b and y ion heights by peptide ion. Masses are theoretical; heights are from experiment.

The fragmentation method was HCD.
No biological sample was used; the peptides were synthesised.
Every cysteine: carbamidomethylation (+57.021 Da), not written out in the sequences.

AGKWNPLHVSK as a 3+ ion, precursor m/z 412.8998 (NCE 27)
pic 129.066 intensité 70 = b(2)
pic 147.113 intensité 170 = y(1)
pic 234.145 intensité 280 = y(2)
pic 235.640 intensité 300 = y(4)++
pic 257.161 intensité 50 = b(3)
pic 279.145 intensité 80 = b(5)++
pic 292.182 intensité 20 = y(5)++
pic 327.672 intensité 160 = b(6)++
pic 333.213 intensité 320 = y(3)
pic 340.708 intensité 340 = y(6)++
pic 384.214 intensité 50 = b(7)++
pic 397.730 intensité 50 = y(7)++
pic 443.240 intensité 90 = b(4)
pic 452.743 intensité 140 = b(8)++
pic 470.272 intensité 979 = y(4)
pic 490.769 intensité 120 = y(8)++
pic 502.277 intensité 40 = b(9)++
pic 545.793 intensité 180 = b(10)++
pic 554.817 intensité 170 = y(9)++
pic 557.283 intensité 999 = b(5)
pic 583.327 intensité 310 = y(10)++
pic 654.336 intensité 110 = b(6)
pic 680.409 intensité 500 = y(6)
pic 767.420 intensité 160 = b(7)
pic 794.452 intensité 100 = y(7)
pic 980.531 intensité 80 = y(8)

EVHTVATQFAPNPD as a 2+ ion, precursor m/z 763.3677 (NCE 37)
pic 134.045 intensité 20 = y(1)
pic 231.098 intensité 999 = y(2)
pic 345.140 intensité 30 = y(3)
pic 366.177 intensité 130 = b(3)
pic 442.193 intensité 80 = y(4)
pic 467.225 intensité 110 = b(4)
pic 566.293 intensité 90 = b(5)
pic 637.330 intensité 120 = b(6)
pic 738.378 intensité 40 = b(7)
pic 866.437 intensité 80 = b(8)
pic 1013.505 intensité 50 = b(9)
pic 1084.542 intensité 60 = b(10)

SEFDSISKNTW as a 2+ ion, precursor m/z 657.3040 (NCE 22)
pic 205.097 intensité 833 = y(1)
pic 217.082 intensité 937 = b(2)
pic 306.145 intensité 312 = y(2)
pic 364.150 intensité 250 = b(3)
pic 420.188 intensité 62 = y(3)
pic 479.177 intensité 250 = b(4)
pic 504.735 intensité 62 = b(9)++
pic 548.283 intensité 208 = y(4)
pic 549.267 intensité 541 = y(9)++
pic 555.259 intensité 354 = b(10)++
pic 566.209 intensité 208 = b(5)
pic 613.788 intensité 21 = y(10)++
pic 635.315 intensité 999 = y(5)
pic 679.293 intensité 166 = b(6)
pic 748.399 intensité 291 = y(6)
pic 766.325 intensité 83 = b(7)
pic 835.431 intensité 458 = y(7)
pic 894.420 intensité 104 = b(8)
pic 950.458 intensité 479 = y(8)
pic 1008.463 intensité 250 = b(9)
pic 1097.526 intensité 541 = y(9)
pic 1109.511 intensité 853 = b(10)